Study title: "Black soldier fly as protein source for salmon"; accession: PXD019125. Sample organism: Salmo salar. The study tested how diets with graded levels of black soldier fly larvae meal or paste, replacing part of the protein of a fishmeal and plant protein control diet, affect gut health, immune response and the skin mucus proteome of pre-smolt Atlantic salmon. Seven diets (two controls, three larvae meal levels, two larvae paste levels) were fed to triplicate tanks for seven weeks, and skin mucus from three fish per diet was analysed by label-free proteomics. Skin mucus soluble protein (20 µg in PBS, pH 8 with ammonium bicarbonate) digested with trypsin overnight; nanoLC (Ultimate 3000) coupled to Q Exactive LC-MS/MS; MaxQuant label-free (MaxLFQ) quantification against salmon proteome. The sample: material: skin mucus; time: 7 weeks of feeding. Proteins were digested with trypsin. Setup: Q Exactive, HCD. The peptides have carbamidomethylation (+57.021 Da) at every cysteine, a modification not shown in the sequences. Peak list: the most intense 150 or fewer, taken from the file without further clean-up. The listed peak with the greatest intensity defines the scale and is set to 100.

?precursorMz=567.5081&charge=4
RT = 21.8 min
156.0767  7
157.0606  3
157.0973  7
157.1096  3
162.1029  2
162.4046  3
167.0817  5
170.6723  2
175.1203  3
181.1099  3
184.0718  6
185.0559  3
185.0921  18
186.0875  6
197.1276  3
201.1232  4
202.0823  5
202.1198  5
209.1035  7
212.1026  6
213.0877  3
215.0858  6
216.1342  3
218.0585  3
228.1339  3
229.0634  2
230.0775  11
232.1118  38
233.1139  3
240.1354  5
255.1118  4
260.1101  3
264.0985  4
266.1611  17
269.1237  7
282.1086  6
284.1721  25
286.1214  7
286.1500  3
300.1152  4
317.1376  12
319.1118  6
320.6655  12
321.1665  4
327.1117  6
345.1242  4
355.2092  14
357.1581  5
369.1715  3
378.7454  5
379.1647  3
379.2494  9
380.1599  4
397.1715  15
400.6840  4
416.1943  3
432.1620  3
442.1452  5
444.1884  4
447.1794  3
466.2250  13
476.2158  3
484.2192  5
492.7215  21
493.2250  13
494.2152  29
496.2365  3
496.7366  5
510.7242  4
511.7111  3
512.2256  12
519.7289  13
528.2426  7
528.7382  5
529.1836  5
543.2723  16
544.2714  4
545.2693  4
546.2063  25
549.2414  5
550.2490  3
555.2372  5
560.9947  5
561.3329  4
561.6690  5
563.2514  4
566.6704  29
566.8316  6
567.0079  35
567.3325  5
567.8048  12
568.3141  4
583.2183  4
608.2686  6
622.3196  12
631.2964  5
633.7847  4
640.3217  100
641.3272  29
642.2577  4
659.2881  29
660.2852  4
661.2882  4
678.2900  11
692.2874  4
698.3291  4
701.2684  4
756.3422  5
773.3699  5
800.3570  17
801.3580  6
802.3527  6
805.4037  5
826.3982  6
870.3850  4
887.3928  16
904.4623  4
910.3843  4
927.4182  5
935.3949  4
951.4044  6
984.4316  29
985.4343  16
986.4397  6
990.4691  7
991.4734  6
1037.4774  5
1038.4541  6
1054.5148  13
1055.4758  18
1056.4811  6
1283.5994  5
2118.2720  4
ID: NDCRLPNGQIDPSCPGMAHK (99%)
Chemical formula: C91H147N31O31S3
Mass error: -0.4 ppm
Cleavages seen: 14 of 19
Observed mass: 2266.003 Da
Residues the ladder does not order: N1-D2, C3-R4, I10-D11, G16-M17, H19-K20
Fragment ions: y6 at 640.3217, y9 at 984.4316, internal PGMAH at 494.2152, y6 isotope at 641.3272, b5 at 659.2881, y2 at 284.1721, b4 at 546.2063, y9++ at 492.7215, internal PS at 185.0921, b9 at 1055.4758, y7 at 800.3570, y2-H2O at 266.1611, y8 at 887.3928, y5 at 543.2723, y9 isotope at 985.4343, y3 at 355.2092, y9++ isotope at 493.2250, b9-NH3++ at 519.7289, internal CR at 317.1376, y6++ at 320.6655, b2 at 230.0775, internal PS-CO at 157.0973, internal PNG at 269.1237, internal PGM at 286.1214, b9++ at 528.2426, internal AH at 209.1035, b9-NH3 at 1038.4541, internal PN at 212.1026, b9 isotope at 1056.4811, internal GQ at 186.0875, internal PSC-H2O at 327.1117, y9 2nd isotope at 986.4397, y7 isotope at 801.3580, internal PGMA at 357.1581, b8 at 927.4182, internal PS-H2O at 167.0817, a2 at 202.0823, b4-NH3 at 529.1836, a5 at 631.2964, b11 at 1283.5994, b6 at 756.3422, y9-NH3++ at 484.2192, b9-H2O at 1037.4774, y6++ isotope at 321.1665, b11-NH3++ at 633.7847, parent-NH3++++ at 563.2514, b7 at 870.3850, b8-NH3 at 910.3843, y8++ at 444.1884, y7++ at 400.6840, y5 isotope at 544.2714, b5-NH3 at 642.2577, internal PSC at 345.1242, internal DP at 213.0877, internal AH-CO at 181.1099